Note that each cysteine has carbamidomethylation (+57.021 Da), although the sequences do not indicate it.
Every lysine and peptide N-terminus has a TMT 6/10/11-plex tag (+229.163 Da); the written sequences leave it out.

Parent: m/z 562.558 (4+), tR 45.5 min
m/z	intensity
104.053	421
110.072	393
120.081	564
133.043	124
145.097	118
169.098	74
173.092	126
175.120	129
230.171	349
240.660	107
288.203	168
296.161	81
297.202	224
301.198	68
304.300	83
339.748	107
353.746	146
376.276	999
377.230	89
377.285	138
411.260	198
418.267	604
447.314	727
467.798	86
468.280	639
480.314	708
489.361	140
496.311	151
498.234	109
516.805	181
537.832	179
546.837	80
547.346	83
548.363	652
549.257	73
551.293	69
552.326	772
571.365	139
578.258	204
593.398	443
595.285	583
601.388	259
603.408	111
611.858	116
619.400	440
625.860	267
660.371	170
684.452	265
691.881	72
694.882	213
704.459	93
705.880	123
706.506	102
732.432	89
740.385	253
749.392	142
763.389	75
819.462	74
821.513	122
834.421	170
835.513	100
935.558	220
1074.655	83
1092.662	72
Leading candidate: VELLHNPAFCSMATAK
Match confidence: 0.99
Chemical formula: C94[13C]8H165N23[15N]2O27S2
Matched intensity: 59%
Cleavages seen: 13 of 15
Measured neutral mass: 2246.203 Da
Assignments: 376.276 y1; 552.326 b8 2+; 447.314 y2; 548.363 y3; 468.280 b6 2+; 120.081 imm F; 619.400 y4; 104.053 imm M; 110.072 imm H; 230.171 intact tag; 625.860 b9 2+; 684.452 b4; 601.388 y4-H2O; 740.385 b11-H2O 2+; 935.558 b6; 411.260 b5 2+; 516.805 b7 2+; 749.392 b11 2+; 571.365 b3; 173.092 internal AT; 133.043 imm C(cam); 705.880 b10 2+; 821.513 b5; 145.097 internal AT-CO; 732.432 y5-H2O; 819.462 y6-H2O; 169.098 internal PA; 301.198 y4-H2O 2+

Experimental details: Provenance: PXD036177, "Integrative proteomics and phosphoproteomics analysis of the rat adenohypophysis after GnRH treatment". The sample was prepared from Rattus norvegicus. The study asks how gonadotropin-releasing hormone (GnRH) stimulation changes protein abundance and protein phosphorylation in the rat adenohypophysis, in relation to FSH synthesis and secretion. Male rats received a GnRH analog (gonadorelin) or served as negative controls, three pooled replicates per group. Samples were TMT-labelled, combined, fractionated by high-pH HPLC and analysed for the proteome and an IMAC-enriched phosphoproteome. Sample details: material: adenohypophysis; multiplexed conditions: negative control and GnRH (gonadorelin) treated. Peptides were generated by digestion with trypsin. Acquisition: HCD on Q Exactive HF.